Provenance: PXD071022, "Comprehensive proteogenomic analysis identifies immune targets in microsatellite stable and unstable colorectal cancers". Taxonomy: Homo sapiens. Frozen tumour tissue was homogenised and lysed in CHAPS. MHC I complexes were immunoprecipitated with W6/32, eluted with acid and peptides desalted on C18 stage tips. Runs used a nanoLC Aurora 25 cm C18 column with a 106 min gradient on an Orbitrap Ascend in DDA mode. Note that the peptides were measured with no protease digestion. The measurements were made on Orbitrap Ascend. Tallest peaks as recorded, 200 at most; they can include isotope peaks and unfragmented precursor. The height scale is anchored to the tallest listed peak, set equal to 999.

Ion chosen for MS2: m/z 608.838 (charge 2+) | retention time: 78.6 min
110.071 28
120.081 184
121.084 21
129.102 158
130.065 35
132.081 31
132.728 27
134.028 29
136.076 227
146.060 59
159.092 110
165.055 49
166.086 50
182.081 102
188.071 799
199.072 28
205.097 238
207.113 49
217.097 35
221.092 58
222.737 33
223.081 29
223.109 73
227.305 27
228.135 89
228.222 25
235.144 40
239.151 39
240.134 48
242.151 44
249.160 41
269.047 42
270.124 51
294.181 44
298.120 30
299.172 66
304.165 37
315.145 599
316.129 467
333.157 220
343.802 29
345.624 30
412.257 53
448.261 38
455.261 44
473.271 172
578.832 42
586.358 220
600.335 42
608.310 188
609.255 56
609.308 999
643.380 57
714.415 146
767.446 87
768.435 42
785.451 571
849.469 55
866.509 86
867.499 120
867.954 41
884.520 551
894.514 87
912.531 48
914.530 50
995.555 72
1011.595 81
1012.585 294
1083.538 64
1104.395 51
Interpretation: GSTKVLQAVQW
Confidence: 99%
Other possibilities: none
PTMs: none
Elemental formula: C55H89N15O16
Explained intensity: 48%
Bond coverage: 6 of 10
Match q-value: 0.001
Protein match: Germinal-center associated nuclear protein (MCM3AP, O60318)
Location: 1546-1556
Residues whose order the peaks leave open: G1-V5
Interpreted peaks: 315.145 is y2-H2O+, 785.451 is b8+, 884.520 is b9+, 316.129 is y2-NH3+, 1012.585 is b10+, 205.097 is y1+, 333.157 is y2+, 586.358 is b6+, 473.271 is b5+, 714.415 is b7+, 867.499 is b9-NH3+, 159.092 is imm W, 228.135 is b5-H2O++, 767.446 is b8-H2O+, 866.509 is b9-H2O+, 995.555 is b10-NH3+, 299.172 is internal QAV, 412.257 is internal VLQA, 455.261 is b5-H2O+, 242.151 is internal LQ